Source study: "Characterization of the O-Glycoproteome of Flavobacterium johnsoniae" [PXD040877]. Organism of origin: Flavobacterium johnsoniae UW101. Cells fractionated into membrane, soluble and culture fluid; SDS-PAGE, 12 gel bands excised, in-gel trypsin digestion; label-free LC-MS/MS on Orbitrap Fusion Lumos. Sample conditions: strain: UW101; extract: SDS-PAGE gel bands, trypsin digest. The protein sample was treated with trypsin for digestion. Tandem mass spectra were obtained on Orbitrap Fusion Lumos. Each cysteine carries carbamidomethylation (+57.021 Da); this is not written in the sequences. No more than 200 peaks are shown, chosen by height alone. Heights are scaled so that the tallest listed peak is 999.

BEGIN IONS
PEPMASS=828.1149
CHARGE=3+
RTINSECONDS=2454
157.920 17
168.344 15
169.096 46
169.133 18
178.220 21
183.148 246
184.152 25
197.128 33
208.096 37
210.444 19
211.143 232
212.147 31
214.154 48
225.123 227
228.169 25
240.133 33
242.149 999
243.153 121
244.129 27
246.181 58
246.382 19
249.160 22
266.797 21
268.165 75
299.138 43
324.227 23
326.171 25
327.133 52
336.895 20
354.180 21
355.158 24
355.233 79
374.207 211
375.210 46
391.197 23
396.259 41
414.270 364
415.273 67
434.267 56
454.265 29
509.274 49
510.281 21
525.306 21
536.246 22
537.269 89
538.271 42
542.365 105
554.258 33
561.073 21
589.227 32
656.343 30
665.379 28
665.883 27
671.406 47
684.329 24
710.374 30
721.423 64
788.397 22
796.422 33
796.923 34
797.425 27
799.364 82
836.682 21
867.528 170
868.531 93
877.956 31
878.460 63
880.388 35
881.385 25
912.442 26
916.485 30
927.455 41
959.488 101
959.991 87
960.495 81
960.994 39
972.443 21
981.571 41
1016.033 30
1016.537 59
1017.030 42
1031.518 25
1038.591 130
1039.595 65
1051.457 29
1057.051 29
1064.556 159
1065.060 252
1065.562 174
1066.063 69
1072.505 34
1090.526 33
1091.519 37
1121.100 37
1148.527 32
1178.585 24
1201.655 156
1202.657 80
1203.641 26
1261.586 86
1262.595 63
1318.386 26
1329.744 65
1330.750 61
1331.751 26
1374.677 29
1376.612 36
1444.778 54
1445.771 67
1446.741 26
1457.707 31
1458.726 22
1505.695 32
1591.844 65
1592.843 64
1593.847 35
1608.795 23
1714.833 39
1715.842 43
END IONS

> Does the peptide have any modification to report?
No.

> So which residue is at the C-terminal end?
Lysine, i.e. K.

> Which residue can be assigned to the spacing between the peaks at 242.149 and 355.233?
Gap: 113.084 | Match: leucine or isoleucine (L/I) | Residue mass: 113.084

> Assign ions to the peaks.
246.181 is y2, 414.270 is y4, 542.365 is y5, 671.406 is y6, 867.528 is y8, 434.267 is y8^2+, 981.571 is y9, 1038.591 is y10, 1201.655 is y11, 1329.744 is y12, 665.379 is y12^2+, 1444.778 is y13, 1591.844 is y14, 796.422 is y14^2+, 877.956 is y15^2+, 959.488 is y16^2+, 1016.033 is y17^2+, 1064.556 is y18^2+, 1121.100 is y19^2+, 242.149 is b2, 355.233 is b3, 228.169 is y2-H2O, 396.259 is y4-H2O, 225.123 is b2-NH3, 214.154 is a2, 169.096 is PA internal, 169.133 is PV-CO internal, 183.148 is IP-CO internal, 197.128 is PV internal, 211.143 is IP internal, 244.129 is DK internal, 268.165 is PAV internal, 299.138 is YY-CO internal, 324.227 is IPI internal, 326.171 is PVE internal, 327.133 is YY internal, 374.207 is PIY internal, 391.197 is FDK internal, 454.265 is PVEK internal, 537.269 is PIYY internal, 554.258 is YFDK internal, 589.227 is YYFD internal, 799.364 is PIYYFD internal, 184.152 is IP-CO internal iso1, 212.147 is IP internal iso1, 243.153 is b2 iso1, 375.210 is PIY internal iso1, 415.273 is y4 iso1, 538.271 is PIYY internal iso1, 665.883 is y12^2+ iso1, 796.923 is y14^2+ iso1, 797.425 is y14^2+ iso2, 868.531 is y8 iso1, 878.460 is y15^2+ iso1, 959.991 is y16^2+ iso1, 960.495 is y16^2+ iso2, 960.994 is y16^2+ iso3, 1016.537 is y17^2+ iso1, 1017.030 is y17^2+ iso2, 1039.595 is y10 iso1, 1065.060 is y18^2+ iso1, 1065.562 is y18^2+ iso2, 1066.063 is y18^2+ iso3, 1202.657 is y11 iso1, 1330.750 is y12 iso1, 1331.751 is y12 iso2, 1445.771 is y13 iso1, 1592.843 is y14 iso1, 1593.847 is y14 iso2

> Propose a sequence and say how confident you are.
LQIPIYYFDKYGNPVEKPAVK (almost certain, 99%)

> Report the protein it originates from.
Peptidase subfamily M16B-like protein (Fjoh_1543, A5FJP3), residues 451 to 471.

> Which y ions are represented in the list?
y2, y4, y5, y6, y8, y9, y10, y11, y12, y13, y14, y15, y16, y17, y18 and y19.

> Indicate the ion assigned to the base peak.
mz=242.149; ion=b2; description=the first 2 residues (LQ), charge 1+

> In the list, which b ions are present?
b2 and b3.